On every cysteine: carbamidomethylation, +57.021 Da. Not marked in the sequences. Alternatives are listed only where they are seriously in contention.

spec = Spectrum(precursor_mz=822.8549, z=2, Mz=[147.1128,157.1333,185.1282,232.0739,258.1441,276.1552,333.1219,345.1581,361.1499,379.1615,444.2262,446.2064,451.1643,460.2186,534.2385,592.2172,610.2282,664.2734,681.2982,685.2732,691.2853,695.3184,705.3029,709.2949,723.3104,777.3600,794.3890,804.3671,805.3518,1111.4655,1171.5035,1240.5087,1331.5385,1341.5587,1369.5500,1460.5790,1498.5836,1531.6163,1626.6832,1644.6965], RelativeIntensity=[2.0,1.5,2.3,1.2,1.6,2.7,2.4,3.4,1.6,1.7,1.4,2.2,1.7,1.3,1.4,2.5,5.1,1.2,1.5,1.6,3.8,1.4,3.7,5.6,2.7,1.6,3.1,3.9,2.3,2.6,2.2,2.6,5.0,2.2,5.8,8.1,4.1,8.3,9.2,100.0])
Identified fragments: y1 at 147.1128, y2 at 276.1552, y4 at 534.2385, y10 at 1171.5035, y11 at 1331.5385, y12 at 1460.5790, y13 at 1531.6163, b2 at 185.1282, b10 at 1111.4655, b11 at 1240.5087, b12 at 1369.5500, b13 at 1498.5836, y2-H2O at 258.1441, a2 at 157.1333, a12 at 1341.5587, prec at 1644.6965
Candidates:
  IAECSSQLAEEEEK plus a sodium ion in place of a proton (+21.982 Da), site not determined (fairly high, 90%)

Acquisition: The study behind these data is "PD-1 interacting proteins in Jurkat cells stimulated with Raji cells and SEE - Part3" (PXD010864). The sample comes from Homo sapiens. Experimental condition: strain: Jurkat T cells with Raji B cells; material: cell lysate; extract: Strep-Tactin affinity purification of PD-1 complexes. Enzymatic digestion was performed using trypsin. Note that the instrument was Orbitrap Fusion Lumos. Peaks come from MaxQuant's processed lists, in which most multiply charged fragments are given as 1+.